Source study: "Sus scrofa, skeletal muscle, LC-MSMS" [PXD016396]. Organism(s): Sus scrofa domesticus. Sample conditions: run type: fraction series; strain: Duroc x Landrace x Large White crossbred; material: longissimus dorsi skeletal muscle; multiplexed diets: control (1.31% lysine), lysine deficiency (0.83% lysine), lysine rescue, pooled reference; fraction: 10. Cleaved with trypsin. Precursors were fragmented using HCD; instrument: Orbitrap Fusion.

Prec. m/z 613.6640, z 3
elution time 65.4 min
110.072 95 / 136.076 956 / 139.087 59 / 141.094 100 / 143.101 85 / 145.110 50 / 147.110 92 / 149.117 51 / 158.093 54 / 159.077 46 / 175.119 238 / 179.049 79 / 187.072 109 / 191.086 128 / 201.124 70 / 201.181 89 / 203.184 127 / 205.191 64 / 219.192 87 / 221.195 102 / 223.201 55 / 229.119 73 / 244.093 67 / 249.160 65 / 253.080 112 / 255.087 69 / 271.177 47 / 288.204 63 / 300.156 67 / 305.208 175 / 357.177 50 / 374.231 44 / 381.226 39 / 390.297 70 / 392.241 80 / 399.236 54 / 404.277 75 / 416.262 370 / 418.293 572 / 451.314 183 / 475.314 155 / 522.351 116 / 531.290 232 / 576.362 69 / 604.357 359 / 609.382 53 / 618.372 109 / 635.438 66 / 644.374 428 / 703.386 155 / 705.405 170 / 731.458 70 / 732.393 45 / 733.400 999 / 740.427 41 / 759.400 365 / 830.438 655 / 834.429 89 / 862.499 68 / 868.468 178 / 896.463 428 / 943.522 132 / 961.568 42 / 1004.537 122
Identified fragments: Imm-Y (136.076), y1-NH3 (158.093), int. GE-CO (159.077), y1 (175.119), int. GE (187.072), int. DL-CO (201.124), int. DL (229.119), int. DQ (244.093), y2-NH3 (271.177), y2 (288.204), int. IAD (300.156), int. LDQ (357.177), y3-NH3 (399.236), y3 (416.262), b1 (418.293), b2 (475.314), y4 (531.290), a3 (576.362), b3 (604.357), y5 (644.374), a4 (705.405), b4 (733.400), y6 (759.400), y7 (830.438), a5 (868.468), b5 (896.463), y8 (943.522)
Peptide call: [iTRAQ8plex]-IGEEYIADLDQLR [secure]
Chemical formula: C74[13C]7H131N20[15N]O27; Mass error: -1.5 ppm; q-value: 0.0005